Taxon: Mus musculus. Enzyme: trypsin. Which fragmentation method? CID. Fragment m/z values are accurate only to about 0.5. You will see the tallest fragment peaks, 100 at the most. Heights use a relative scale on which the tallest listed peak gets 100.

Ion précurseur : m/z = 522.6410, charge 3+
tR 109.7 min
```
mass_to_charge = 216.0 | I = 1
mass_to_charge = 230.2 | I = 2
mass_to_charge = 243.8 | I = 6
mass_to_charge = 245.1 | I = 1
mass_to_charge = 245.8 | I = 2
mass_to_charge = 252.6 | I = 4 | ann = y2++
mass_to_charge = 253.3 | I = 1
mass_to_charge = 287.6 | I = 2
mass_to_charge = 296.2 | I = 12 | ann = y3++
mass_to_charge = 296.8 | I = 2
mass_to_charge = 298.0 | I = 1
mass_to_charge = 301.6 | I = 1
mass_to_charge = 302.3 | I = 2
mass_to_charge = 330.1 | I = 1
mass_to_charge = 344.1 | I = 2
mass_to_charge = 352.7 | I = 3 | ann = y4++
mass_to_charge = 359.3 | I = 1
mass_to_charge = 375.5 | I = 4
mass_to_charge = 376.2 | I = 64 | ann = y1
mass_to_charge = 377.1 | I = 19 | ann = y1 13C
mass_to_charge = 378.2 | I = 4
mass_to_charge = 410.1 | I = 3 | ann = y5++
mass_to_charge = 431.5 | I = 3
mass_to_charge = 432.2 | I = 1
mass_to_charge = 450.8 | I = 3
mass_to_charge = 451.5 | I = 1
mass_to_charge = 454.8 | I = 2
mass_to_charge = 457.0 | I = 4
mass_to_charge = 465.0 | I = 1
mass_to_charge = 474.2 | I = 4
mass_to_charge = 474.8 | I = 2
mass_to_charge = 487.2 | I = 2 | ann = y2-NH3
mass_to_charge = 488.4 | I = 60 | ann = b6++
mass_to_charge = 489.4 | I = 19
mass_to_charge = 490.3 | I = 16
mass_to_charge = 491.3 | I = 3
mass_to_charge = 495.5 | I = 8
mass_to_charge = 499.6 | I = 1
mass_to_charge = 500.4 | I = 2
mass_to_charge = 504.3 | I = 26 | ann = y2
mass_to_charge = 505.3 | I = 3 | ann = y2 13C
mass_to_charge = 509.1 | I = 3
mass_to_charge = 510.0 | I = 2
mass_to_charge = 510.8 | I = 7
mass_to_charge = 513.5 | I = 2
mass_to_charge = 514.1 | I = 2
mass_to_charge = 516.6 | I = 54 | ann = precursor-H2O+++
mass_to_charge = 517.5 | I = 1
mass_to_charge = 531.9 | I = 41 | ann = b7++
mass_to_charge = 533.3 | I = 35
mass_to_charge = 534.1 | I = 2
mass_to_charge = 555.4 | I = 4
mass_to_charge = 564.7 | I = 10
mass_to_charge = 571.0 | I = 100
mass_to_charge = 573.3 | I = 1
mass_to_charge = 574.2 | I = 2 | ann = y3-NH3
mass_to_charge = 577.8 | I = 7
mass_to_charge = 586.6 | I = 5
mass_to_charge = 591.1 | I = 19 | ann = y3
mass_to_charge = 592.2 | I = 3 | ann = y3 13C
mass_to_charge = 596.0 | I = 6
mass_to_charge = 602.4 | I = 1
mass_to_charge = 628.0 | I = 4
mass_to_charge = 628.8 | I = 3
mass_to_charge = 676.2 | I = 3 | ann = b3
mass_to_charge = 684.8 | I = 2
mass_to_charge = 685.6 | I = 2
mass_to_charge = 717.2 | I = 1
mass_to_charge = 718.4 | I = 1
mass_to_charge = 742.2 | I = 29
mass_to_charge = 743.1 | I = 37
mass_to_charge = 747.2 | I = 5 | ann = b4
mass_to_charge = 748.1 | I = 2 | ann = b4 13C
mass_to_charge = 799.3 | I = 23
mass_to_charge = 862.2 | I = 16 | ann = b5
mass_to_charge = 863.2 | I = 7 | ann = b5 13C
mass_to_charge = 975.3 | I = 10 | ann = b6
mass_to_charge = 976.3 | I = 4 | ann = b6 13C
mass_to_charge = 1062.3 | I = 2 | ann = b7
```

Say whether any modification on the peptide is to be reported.
Yes, specifically a TMT 6/10/11-plex tag on the N-terminus and a TMT 6/10/11-plex tag on K9.

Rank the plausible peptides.
(+229.16)-LFWADLSQK(+229.16) (prob. 99%)

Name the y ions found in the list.
y1, y2, y3, y4 and y5.

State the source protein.
Very low-density lipoprotein receptor (Vldlr, P98156), residues 483 to 491.